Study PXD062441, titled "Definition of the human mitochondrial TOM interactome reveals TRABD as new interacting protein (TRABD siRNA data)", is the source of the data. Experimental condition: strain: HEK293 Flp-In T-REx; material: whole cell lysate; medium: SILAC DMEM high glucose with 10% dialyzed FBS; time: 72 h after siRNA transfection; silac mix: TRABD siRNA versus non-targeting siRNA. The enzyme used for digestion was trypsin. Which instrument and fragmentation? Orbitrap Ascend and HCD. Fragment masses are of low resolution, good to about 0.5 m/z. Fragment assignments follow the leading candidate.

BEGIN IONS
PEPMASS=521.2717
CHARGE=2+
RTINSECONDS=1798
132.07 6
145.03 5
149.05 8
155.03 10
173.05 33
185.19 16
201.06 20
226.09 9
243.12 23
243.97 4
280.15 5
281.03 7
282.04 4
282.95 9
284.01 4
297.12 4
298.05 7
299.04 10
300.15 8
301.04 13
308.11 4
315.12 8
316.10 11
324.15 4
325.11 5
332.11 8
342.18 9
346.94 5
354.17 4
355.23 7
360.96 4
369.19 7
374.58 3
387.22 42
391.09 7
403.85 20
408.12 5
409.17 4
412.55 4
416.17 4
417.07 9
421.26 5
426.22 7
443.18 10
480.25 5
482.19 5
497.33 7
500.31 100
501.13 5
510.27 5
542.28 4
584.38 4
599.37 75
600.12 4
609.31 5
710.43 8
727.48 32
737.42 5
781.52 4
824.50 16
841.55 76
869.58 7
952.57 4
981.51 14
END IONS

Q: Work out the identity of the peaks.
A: 185.19 y1 | 316.10 y2 | 387.22 y3 | 500.31 y4 | 599.37 y5 | 727.48 y6 | 841.55 y7 | 421.26 y7^2 | 201.06 b2 | 315.12 b3 | 443.18 b4 | 542.28 b5 | 369.19 y3-H2O | 710.43 y6-NH3 | 824.50 y7-NH3 | 952.57 y8-H2O | 297.12 b3-H2O | 426.22 b4-NH3 | 173.05 a2 | 501.13 y4 isotope

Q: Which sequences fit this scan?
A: AENQVLAMR(+10)
Reliability: 0.99
Lower-ranked matches: none found

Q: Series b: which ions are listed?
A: b2, b3, b4 and b5.